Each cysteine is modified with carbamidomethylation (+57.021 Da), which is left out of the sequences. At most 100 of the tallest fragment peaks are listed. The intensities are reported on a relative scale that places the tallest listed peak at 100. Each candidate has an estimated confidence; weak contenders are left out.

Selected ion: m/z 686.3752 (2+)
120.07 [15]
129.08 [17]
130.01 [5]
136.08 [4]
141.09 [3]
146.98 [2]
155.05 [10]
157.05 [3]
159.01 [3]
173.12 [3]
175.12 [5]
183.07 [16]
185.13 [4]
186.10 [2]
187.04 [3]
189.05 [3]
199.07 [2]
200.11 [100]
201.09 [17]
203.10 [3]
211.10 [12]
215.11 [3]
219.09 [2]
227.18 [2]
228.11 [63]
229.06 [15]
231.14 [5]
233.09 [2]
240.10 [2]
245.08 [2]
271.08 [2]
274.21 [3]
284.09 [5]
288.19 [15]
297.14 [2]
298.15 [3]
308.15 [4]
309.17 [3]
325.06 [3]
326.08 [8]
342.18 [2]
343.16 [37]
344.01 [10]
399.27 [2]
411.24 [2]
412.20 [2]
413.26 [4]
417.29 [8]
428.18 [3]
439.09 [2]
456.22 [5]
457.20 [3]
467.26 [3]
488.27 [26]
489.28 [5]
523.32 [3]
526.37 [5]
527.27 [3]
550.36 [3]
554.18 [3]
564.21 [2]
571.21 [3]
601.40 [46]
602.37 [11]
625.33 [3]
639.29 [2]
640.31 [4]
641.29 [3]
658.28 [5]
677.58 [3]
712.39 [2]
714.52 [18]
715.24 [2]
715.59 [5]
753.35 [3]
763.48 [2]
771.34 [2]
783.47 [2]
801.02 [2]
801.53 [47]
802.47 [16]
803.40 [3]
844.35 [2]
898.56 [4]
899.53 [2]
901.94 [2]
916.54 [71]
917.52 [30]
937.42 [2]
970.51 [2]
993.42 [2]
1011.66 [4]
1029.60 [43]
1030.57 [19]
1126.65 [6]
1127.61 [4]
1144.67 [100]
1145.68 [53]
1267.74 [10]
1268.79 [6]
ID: NLDLDSIIAE(me)VR, probability 70%; else NLDLDSIIAEVR(me), probability 10%; else anything else, probability 20%
Localization is not certain.
Observed mass: 1370.736 Da
Fragment ions under the best match:
- 175.12: y1
- 200.11: a2
- 211.10: b2-NH3
- 228.11: b2
- 274.21: y2
- 326.08: b3-NH3
- 343.16: b3
- 399.27: y3-H2O
- 417.29: y3
- 428.18: a4
- 456.22: b4
- 488.27: y4
- 489.28: y4 13C
- 554.18: b5-NH3
- 571.21: b5
- 601.40: y5
- 602.37: y5 13C
- 640.31: b6-H2O
- 658.28: b6
- 714.52: y6
- 753.35: b7-H2O
- 771.34: b7
- 783.47: y7-H2O
- 801.53: y7
- 802.47: y7 13C
- 898.56: y8-H2O
- 916.54: y8
- 917.52: y8 13C
- 1011.66: y9-H2O
- 1029.60: y9
- 1030.57: y9 13C
- 1126.65: y10-H2O
- 1144.67: y10
- 1145.68: y10 13C

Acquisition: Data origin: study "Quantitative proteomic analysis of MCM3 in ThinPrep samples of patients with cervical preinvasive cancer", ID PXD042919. Biological source: Homo sapiens. Experimental condition: material: cervical cytology cells (ThinPrep liquid-based sample); method: Orbitrap Fusion, DDA. The protease used was trypsin. Fragment tolerance: 0.5 m/z.